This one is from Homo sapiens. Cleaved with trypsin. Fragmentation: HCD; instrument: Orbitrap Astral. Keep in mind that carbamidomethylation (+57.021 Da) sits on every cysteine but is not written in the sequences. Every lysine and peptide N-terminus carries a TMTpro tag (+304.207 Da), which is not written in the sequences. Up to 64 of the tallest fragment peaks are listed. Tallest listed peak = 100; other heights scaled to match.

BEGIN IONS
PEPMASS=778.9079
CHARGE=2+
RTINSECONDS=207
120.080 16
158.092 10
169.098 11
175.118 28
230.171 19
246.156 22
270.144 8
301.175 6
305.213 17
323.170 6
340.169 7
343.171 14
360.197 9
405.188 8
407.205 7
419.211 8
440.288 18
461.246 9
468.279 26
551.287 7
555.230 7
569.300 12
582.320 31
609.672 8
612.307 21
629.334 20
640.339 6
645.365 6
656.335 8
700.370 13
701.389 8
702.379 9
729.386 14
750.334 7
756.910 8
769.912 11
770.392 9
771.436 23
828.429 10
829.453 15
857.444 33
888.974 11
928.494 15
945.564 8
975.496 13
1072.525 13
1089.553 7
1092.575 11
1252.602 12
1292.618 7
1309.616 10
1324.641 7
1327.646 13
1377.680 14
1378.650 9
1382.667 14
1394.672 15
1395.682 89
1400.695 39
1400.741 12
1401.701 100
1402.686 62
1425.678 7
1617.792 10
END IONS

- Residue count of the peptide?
  Number of residues: 11.

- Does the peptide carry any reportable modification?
  No.

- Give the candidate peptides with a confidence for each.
  YNFQAPATNAR
Estimated confidence: 99%
Lower-ranked matches: none

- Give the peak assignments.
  {"imm F": 120.080, "y(1)-NH3": 158.092, "y(1)": 175.118, "y(2)": 246.156, "int(PAT)": 270.144, "cleaved tag": 305.213, "y(3)-NH3": 343.171, "y(3)": 360.197, "y(4)": 461.246, "b(1)": 468.279, "b(2)": 582.320, "y(6)-NH3": 612.307, "y(6)": 629.334, "y(7)": 700.370, "a(3)": 701.389, "b(3)": 729.386, "precursor-NH3²⁺": 770.392, "y(8)": 828.429, "a(4)": 829.453, "b(4)": 857.444, "y(9)": 975.496}

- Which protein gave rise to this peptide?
  Contactin-associated protein-like 2 (CNTNAP2, Q9UHC6), residues 1017 to 1027.